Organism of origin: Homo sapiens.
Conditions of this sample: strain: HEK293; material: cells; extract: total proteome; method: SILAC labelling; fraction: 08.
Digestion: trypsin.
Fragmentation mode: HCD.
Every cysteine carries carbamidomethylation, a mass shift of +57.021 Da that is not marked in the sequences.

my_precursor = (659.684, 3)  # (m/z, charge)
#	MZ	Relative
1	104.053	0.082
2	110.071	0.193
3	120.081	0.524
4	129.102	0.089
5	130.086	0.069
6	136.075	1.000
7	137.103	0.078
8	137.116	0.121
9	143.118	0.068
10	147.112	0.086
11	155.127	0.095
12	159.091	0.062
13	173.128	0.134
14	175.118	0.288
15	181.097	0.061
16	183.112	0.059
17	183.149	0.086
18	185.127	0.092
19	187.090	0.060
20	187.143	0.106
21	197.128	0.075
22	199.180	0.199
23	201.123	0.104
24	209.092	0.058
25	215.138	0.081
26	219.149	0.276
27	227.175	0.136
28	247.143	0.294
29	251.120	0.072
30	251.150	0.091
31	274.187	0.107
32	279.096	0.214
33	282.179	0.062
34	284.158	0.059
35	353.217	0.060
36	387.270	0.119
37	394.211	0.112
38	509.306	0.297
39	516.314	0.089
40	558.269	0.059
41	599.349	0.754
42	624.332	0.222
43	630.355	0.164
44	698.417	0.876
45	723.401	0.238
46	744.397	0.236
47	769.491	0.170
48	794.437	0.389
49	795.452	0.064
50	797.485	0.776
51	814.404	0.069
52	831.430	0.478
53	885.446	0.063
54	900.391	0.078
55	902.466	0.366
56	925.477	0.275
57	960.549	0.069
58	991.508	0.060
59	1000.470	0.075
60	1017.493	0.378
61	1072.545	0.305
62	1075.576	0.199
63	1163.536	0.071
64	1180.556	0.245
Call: TRIIDVVYN(deam)ASNNELVR [98%]
Modifications: deamidation on N9
Molecular formula: C85H141N25O29
Calculated mass: 1976.0327 Da
Intensity explained: 57%
Cleavages seen: 12 of 16
Protein: Small ribosomal subunit protein eS8 (RPS8, P62241)
Position in protein: 76-92
Neutral mass: 1976.030 Da
Order not shown by the fragments: T1-D5
Peak labels:
Y immonium: 136.075
b6: 698.417
b7: 797.485
b5: 599.349
y7: 831.430
y9: 1017.493
y8: 902.466
y1: 175.118
y10: 1180.556
y6: 744.397
internal YN(deam): 279.096
b9: 1075.576
internal II-CO: 199.180
a7: 769.491
y5: 630.355
internal II: 227.175
y3: 387.270
y2: 274.187
y4: 516.314
y9-NH3: 1000.470
y10-NH3: 1163.536
y7-NH3: 814.404
b8: 960.549
y8-NH3: 885.446